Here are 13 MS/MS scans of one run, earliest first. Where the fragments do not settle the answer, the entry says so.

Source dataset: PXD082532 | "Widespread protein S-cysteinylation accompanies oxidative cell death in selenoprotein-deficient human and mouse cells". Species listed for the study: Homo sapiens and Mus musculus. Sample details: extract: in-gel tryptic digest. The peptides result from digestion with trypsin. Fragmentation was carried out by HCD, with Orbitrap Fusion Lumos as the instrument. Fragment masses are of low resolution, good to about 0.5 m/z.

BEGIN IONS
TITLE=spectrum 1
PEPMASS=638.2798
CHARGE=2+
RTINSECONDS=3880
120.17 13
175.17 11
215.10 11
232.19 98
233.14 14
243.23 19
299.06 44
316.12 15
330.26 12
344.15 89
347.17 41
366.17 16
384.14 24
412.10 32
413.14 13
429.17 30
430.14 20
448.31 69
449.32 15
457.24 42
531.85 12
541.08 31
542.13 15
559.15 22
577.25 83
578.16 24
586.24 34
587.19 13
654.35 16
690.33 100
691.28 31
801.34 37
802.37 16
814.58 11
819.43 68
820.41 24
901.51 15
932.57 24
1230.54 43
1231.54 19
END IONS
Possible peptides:
#1 C(nem)DLELETN(deam)GR: 0.99
Fragment assignments: 690.33 y6; 232.19 y2; 344.15 b2; 577.25 y5; 448.31 y4; 819.43 y7; 457.24 b3; 347.17 y3; 586.24 b4; 691.28 y6 isotope; 429.17 a3; 932.57 y8; 820.41 y7 isotope; 578.16 y5 isotope; 316.12 a2; 449.32 y4 isotope; 587.19 b4 isotope; 330.26 y3-NH3; 215.10 y2-NH3; 175.17 y1

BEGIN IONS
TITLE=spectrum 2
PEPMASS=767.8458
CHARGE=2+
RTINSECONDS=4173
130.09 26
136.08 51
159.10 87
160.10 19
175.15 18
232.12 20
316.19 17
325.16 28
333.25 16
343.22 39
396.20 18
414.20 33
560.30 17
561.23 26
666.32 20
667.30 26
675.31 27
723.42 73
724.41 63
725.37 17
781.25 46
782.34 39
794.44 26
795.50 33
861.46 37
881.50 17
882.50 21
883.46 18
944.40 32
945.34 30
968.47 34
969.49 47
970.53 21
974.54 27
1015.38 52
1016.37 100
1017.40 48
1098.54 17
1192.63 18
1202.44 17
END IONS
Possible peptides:
#1 (ac)-DGQAM(ox)LWDLNEGK: 0.55
Fragment assignments: 159.10 imm(W); 343.22 b3; 861.46 y7; 414.20 b4; 325.16 b3-H2O; 974.54 y8; 675.31 y6; 561.23 b5; 130.09 a1 or y1-NH3; 1192.63 y10; 396.20 b4-H2O; 1202.44 b10; 316.19 y3-NH3; 560.30 y5; 333.25 y3

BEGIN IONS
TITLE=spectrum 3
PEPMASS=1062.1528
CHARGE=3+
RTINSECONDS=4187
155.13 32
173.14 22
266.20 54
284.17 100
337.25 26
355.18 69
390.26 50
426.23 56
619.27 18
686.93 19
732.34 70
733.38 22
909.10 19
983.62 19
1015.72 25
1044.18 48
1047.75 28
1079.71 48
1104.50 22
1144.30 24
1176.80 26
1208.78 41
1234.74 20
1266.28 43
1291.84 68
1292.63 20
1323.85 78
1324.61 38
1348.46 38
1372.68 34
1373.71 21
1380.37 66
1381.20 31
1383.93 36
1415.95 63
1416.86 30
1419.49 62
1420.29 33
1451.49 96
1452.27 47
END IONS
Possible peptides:
#1 (ac)-LQAALDDEEAGGRPAM(ox)EPGNGSLDLGGDSAGR: 0.60
Fragment assignments: 284.17 b2; 1451.49 y30++; 1323.85 y27++; 732.34 y8; 355.18 b3; 1380.37 y28++; 1415.95 y29++; 426.23 b4; 266.20 b2-H2O; 390.26 y4; 1079.71 y23++; 1044.18 y22++; 1266.28 y26++; 1208.78 y25++; 1372.68 y15; 337.25 b3-H2O; 1015.72 y21++; 1144.30 y24++; 1104.50 y12; 1373.71 y15 isotope; 686.93 y15++; 909.10 y19++; 619.27 y7

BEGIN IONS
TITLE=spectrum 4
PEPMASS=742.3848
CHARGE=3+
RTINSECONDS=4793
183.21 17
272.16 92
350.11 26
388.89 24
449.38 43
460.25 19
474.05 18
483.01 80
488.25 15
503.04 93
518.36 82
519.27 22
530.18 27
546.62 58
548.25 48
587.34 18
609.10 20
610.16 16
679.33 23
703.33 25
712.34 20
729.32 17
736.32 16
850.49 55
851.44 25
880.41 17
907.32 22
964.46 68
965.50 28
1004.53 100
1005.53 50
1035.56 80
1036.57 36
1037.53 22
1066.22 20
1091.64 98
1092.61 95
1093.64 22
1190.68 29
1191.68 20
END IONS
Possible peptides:
#1 (ac)-LGHVVMGNNAVSPYQQVIEK: 0.85
Fragment assignments: 1004.53 y8; 1091.64 y9; 503.04 y8++; 518.36 b10++; 1035.56 y19++ or b10; 483.01 b9++; 964.46 b9; 546.62 y9++; 850.49 b8; 1005.53 y8 isotope; 548.25 b5; 449.38 b4; 1190.68 y10; 965.50 b9 isotope; 530.18 b5-H2O; 350.11 b3; 851.44 b8 isotope; 679.33 b6; 907.32 y7; 1191.68 y10 isotope; 880.41 y16-NH3++ or y16-H2O++; 736.32 b7; 488.25 y4

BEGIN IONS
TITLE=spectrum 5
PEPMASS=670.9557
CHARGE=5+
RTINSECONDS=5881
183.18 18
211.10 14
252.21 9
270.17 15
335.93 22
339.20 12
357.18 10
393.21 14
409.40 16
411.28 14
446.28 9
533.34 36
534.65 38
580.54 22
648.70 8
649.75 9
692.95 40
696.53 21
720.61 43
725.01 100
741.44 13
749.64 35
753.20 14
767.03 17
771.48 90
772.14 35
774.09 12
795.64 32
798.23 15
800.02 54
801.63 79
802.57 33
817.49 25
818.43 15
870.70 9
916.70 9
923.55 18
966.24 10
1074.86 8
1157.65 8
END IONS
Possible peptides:
#1 (ac)-LNSVQSSERPLFLVHPIEGSTTVFHSLASR: 0.35
Fragment assignments: 801.63 y15++; 534.65 y15+++; 533.34 y5; 817.49 y7; 580.54 y16+++; 335.93 y6++; 696.53 y13++; 409.40 y7++; 818.43 y7 isotope; 270.17 b2; 753.20 y14++; 741.44 b7-NH3; 339.20 b3-H2O; 357.18 b3; 966.24 y26+++; 446.28 y4; 916.70 y8; 252.21 b2-H2O

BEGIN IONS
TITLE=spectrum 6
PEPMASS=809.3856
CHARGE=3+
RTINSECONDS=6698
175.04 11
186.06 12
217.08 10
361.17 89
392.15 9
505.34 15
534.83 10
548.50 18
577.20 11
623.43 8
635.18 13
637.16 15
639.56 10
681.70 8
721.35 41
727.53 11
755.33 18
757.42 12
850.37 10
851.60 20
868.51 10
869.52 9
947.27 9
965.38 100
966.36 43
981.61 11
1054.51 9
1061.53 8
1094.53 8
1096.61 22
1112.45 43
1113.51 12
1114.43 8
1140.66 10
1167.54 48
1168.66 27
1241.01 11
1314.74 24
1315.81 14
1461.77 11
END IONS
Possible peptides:
#1 NVTFHGVLLDAFFN(deam)ESSADWR: 0.90
Fragment assignments: 965.38 y8; 361.17 y2; 1167.54 b11; 1112.45 y9; 966.36 y8 isotope; 721.35 y6; 1168.66 b11 isotope; 1314.74 b12; 1096.61 b10; 755.33 b7; 1315.81 b12 isotope; 186.06 a2; 1113.51 y9 isotope; 981.61 b9; 1461.77 b13; 175.04 y1; 850.37 y7; 868.51 b8; 1094.53 y9-H2O

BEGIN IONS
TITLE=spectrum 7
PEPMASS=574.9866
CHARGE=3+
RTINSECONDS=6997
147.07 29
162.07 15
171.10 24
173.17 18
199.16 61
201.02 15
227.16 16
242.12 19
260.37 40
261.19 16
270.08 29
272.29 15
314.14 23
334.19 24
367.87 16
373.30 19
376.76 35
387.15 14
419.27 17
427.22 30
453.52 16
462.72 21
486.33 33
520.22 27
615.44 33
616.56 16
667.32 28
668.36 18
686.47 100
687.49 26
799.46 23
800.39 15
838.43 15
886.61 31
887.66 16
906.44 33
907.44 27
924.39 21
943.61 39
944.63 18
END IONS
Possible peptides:
#1 (+26)-DGALHM(ox)IGSLAEILLK: 0.80
Fragment assignments: 686.47 y6; 199.16 b2; 260.37 y2; 943.61 y9; 615.44 y5; 906.44 b9-H2O; 486.33 y4; 886.61 y8; 147.07 y1; 270.08 b3; 667.32 b6; 520.22 b5; 687.49 y6 isotope; 171.10 a2; 334.19 b6++; 799.46 y7; 462.72 b9++; 924.39 b9; 373.30 y3; 242.12 a3 or y2-H2O; 944.63 y9 isotope; 419.27 b8++; 616.56 y5 isotope; 887.66 y8 isotope; 800.39 y7 isotope

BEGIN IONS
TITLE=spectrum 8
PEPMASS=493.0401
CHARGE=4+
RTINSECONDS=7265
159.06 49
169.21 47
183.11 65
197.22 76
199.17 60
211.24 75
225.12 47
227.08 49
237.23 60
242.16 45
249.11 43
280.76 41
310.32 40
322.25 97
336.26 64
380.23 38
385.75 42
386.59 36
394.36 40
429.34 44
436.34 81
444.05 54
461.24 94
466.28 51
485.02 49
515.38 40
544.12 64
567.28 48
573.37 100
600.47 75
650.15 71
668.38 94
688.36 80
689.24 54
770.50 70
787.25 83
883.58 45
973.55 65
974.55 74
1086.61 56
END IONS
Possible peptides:
#1 (+26)-VVVHPLVLLSVVDHFNR: 0.70
Fragment assignments: 573.37 y4; 461.24 b4; 436.34 y3; 688.36 y5; 197.22 a2; 600.47 y10++; 650.15 y11++; 770.50 b7; 973.55 y8; 336.26 b6++; 544.12 y9++; 1086.61 y9; 225.12 b2; 883.58 b8; 385.75 b7++

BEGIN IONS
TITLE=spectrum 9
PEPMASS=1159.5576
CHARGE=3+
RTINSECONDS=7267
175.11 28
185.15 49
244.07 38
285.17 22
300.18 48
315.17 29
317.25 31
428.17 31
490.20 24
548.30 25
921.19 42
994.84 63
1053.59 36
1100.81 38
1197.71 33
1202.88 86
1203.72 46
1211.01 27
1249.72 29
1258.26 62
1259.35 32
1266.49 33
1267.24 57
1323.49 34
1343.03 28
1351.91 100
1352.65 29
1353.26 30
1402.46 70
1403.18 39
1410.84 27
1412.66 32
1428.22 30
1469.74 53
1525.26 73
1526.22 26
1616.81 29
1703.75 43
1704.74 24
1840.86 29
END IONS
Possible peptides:
#1 LSDQC(nem)TGLQGFLVFHSFGGGTGSGFTSLLMER at M+2: 0.98
Fragment assignments: 1351.91 y26++; 1202.88 y23++; 1402.46 y27++; 994.84 y19++; 1469.74 y15; 1703.75 y17; 921.19 y18++; 1100.81 y21++; 1053.59 y9; 1323.49 y25++; 1197.71 y11; 1266.49 y24++; 1412.66 y14; 1840.86 y18; 1616.81 y16; 1343.03 y26-H2O++ or y26-NH3++; 175.11 y1; 548.30 y4; 1704.74 y17 isotope

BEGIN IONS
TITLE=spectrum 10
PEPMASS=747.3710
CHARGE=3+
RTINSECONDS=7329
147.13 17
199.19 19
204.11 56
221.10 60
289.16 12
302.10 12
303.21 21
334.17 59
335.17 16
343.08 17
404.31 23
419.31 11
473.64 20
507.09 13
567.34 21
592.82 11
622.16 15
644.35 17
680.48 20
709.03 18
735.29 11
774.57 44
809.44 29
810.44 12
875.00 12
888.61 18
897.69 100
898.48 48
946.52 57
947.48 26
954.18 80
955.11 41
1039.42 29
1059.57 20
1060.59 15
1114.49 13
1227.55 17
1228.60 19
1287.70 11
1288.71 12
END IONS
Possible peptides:
#1 YGIIC(nem)M(ox)EDLIHEIYTVGK at M+2: 0.99
Fragment assignments: 221.10 b2; 334.17 b3; 946.52 y8; 204.11 y2; 809.44 y7; 947.48 y8 isotope; 404.31 y4; 567.34 y5; 303.21 y3; 1059.57 y9; 680.48 y6; 709.03 y12++; 147.13 y1; 644.35 y11++; 1060.59 y9 isotope; 810.44 y7 isotope; 419.31 a4; 1287.70 y11

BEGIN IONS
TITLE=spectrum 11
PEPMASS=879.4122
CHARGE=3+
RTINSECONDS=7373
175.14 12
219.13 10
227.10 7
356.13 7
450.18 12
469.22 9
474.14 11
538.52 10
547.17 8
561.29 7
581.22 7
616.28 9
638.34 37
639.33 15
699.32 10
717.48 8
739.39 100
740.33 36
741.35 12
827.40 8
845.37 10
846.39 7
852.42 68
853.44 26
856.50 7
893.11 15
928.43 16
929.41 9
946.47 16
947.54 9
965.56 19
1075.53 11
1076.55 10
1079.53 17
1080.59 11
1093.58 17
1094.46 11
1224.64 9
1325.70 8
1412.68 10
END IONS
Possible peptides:
#1 FPEELTQTFM(ox)SC(nem)NLITGMFQR at M+2: 0.98
Fragment assignments: 739.39 y6; 852.42 y7; 638.34 y5; 740.33 y6 isotope; 853.44 y7 isotope; 965.56 y8; 1093.58 b9; 1079.53 y9; 928.43 b8-H2O; 946.47 b8; 639.33 y5 isotope; 175.14 y1; 450.18 y3; 1094.46 b9 isotope; 1080.59 y9 isotope; 1075.53 b9-H2O; 845.37 b7 or y13++; 699.32 b6-H2O; 616.28 b5; 827.40 b7-H2O; 717.48 b6; 227.10 b2-H2O; 356.13 b3-H2O; 581.22 y4

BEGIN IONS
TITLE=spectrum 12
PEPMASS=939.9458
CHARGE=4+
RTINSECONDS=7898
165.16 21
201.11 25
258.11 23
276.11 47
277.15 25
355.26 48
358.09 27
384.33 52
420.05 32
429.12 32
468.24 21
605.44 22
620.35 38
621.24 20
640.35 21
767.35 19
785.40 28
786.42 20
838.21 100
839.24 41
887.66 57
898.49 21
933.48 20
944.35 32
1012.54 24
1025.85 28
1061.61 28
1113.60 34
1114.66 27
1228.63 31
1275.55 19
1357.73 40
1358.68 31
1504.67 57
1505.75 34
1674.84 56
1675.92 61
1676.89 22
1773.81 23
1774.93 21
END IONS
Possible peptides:
#1 FQSSAVM(ox)ALQEAC(nem)ESYLVGLFEDTNLC(nem)AIHAK at M+2: 0.90
Fragment assignments: 838.21 b8; 384.33 y6++ or b7++; 355.26 y3; 276.11 b2; 839.24 b8 isotope; 620.35 b6; 944.35 b16++; 1061.61 b10-H2O; 201.11 y2-NH3; 258.11 b2-H2O; 468.24 y4; 640.35 b12++; 621.24 b6 isotope; 933.48 b9-H2O; 767.35 y6 or b7

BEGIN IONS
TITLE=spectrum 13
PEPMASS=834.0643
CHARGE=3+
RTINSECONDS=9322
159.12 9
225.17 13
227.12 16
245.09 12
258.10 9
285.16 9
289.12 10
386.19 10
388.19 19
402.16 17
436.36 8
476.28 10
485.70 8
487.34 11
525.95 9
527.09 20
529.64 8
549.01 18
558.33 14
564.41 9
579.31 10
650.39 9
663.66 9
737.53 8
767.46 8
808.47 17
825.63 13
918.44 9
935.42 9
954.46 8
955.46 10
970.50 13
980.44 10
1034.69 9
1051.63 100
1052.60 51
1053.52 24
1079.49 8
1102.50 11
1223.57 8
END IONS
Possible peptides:
#1 (ac)-VFIM(ox)DSC(nem)DELIPEYLNFIR: 0.40
Fragment assignments: 1051.63 y8; 1052.60 y8 isotope; 549.01 b4 or y4; 808.47 y6-NH3; 402.16 b3; 825.63 y6; 289.12 b2; 954.46 y7; 1223.57 b9